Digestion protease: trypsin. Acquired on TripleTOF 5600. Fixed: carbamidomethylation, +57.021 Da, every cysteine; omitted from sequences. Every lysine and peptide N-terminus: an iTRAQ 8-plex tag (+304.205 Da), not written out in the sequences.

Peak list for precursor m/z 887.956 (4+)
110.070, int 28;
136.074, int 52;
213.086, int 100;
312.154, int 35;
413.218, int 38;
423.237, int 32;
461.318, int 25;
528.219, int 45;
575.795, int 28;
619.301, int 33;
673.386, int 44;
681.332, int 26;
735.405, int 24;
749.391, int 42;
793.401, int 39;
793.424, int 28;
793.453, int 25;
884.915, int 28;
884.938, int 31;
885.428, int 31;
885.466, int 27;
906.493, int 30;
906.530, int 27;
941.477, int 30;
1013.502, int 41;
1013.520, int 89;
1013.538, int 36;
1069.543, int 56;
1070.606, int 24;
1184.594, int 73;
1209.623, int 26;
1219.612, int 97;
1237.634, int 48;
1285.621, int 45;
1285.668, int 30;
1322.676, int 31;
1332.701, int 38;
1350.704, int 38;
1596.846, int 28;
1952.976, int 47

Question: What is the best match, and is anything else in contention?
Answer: RPDAGPDHSIFVGDLAPDVTDYLLQETFR (99%)

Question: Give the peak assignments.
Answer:
* 213.086 = int. PD
* 1219.612 = b_9-H2O
* 1184.594 = y_9
* 136.074 = imm(Y)
* 1237.634 = b_9
* 1952.976 = b_16
* 1285.621 = y_10
* 673.386 = b_3
* 749.391 = b_11^2
* 413.218 = b_9^3
* 1350.704 = b_10
* 1332.701 = b_10-H2O
* 1013.538 = b_7
* 312.154 = int. PDV
* 423.237 = y_3
* 884.938 = b_14^2
* 906.493 = y_7
* 941.477 = b_15^2
* 793.424 = y_6
* 110.070 = imm(H)
* 575.795 = b_8^2
* 1596.846 = b_12
* 1209.623 = a_9
* 461.318 = b_1